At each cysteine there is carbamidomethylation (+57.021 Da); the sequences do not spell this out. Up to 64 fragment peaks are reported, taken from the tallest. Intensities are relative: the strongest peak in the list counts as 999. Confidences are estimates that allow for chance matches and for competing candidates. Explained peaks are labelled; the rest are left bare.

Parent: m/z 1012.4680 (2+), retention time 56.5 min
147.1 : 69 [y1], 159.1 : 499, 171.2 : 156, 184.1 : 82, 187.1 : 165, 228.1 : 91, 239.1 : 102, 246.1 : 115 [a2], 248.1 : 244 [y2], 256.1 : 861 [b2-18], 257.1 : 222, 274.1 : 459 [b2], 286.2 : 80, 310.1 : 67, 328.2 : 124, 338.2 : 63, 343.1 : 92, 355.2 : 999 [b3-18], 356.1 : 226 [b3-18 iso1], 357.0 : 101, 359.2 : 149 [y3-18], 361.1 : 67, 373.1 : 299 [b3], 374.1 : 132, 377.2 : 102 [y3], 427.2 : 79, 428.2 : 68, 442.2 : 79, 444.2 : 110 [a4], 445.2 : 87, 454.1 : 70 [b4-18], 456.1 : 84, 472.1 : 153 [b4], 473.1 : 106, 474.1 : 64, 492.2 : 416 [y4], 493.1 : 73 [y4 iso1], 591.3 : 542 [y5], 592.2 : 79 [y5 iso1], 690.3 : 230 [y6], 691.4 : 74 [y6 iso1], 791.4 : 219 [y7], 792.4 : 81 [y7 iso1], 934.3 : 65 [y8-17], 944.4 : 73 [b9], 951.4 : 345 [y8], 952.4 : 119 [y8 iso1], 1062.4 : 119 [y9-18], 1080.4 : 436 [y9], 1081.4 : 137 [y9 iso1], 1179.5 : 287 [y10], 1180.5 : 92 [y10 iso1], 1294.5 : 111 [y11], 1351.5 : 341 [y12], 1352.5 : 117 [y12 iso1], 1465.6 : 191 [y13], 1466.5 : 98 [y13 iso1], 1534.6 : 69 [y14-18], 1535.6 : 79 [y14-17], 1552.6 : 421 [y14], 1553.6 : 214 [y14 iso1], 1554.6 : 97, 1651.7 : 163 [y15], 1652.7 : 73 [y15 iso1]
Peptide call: WSVVSNGDVECTVVDETK
Confidence: 99%
Lower-ranked matches: n/a
Modifications: only the fixed ones; Chemical formula: C85H134N22O33S; Intensity explained: 77%; Neutral mass: 2022.921 Da; Order not shown by the fragments: W1-S2

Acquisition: Digested with trypsin. Which fragmentation method? HCD. The fragment scans are low resolution (about ±0.5 m/z).